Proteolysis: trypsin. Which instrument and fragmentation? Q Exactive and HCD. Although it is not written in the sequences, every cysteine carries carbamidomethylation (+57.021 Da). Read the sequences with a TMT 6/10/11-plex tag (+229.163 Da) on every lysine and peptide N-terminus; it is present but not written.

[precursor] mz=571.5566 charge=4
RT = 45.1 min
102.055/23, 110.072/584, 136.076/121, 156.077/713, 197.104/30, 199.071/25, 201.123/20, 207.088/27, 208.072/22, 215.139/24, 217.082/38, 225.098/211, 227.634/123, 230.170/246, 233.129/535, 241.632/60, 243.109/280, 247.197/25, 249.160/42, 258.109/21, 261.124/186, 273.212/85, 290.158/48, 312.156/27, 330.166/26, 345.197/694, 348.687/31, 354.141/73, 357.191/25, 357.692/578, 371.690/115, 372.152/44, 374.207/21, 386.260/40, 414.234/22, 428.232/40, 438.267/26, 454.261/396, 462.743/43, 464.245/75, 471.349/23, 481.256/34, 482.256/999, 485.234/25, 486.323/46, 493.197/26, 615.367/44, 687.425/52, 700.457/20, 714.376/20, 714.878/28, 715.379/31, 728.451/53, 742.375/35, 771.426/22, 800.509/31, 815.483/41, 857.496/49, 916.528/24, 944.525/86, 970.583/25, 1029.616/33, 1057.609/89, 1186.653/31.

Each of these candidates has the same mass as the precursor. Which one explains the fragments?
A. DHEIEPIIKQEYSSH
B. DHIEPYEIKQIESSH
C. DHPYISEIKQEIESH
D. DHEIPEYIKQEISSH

Result: C, DHPYISEIKQEIESH.

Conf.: almost certain
Labelled peaks: 102.055: E immonium; 110.072: H immonium; 136.076: Y immonium; 156.077: y1; 199.071: internal SE-18; 201.123: internal IS; 217.082: internal SE; 225.098: y2-18; 230.170: intact tag; 233.129: internal PY-28; 241.632: b2(2+); 243.109: y2; 258.109: internal QE; 261.124: internal PY; 290.158: b3(2+); 312.156: internal ISE-18; 330.166: internal ISE; 345.197: b1; 354.141: y3-18; 371.690: b4(2+); 372.152: y3; 374.207: internal PYI; 428.232: b5(2+); 454.261: a2; 462.743: b6-18(2+); 464.245: b2-18; 471.349: internal IK; 482.256: b2; 485.234: y4; 486.323: internal KQ; 615.367: internal KQE; 687.425: internal SEIK; 714.376: a4; 714.878: y10(2+); 715.379: y10(2+) iso1; 728.451: internal EIKQ; 742.375: b4